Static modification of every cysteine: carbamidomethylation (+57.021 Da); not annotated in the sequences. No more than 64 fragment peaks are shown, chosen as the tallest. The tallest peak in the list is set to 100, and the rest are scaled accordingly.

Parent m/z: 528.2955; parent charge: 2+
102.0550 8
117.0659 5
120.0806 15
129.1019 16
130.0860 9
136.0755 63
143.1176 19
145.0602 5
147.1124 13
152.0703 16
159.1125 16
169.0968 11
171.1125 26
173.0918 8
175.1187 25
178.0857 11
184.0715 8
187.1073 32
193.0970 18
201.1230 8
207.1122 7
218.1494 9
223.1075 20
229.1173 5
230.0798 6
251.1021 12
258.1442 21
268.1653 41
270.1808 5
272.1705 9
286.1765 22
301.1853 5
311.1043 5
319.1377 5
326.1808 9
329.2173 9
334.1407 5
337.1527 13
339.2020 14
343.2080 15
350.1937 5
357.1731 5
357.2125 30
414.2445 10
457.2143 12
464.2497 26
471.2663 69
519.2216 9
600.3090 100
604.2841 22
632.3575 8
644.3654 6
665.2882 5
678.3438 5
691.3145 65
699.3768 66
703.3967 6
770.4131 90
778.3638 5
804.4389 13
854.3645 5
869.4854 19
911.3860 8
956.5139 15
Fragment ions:
- 175.1187: y1
- 343.2080: y3
- 414.2445: y4
- 471.2663: y5
- 600.3090: y6
- 699.3768: y7
- 350.1937: y7^2
- 770.4131: y8
- 869.4854: y9
- 956.5139: y10
- 187.1073: b2
- 286.1765: b3
- 357.2125: b4
- 326.1808: y3-NH3
- 169.0968: b2-H2O
- 268.1653: b3-H2O
- 339.2020: b4-H2O
- 159.1125: a2
- 329.2173: a4
- 143.1176: internal VA-CO
- 171.1125: internal VA
- 201.1230: internal VE-CO
- 229.1173: internal VE
- 258.1442: internal SVA
- 270.1808: internal VAV
- 357.1731: internal AVEG
- 102.0550: E immonium
Candidate: VSVAVEGAPAR 0.99
PTMs: none
Chemical formula: C45H78N14O15
Backbone bonds with an ion: 9 of 10
Organism: Marchantia polymorpha
Residues the ladder does not order: P9-A10

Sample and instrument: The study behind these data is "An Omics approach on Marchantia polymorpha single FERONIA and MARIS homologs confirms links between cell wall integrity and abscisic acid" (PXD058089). Taxonomy: Marchantia polymorpha. Sample details: run type: fraction series; material: thallus with rhizoids; pooled conditions: Tak-1, Tak-2, Mpfer-1, Mpmri-1; extract: strong cation exchange fractionation; fraction: SCX fraction 5. The digest was prepared with trypsin. Tandem mass spectra were obtained on Q Exactive Plus by means of HCD fragmentation.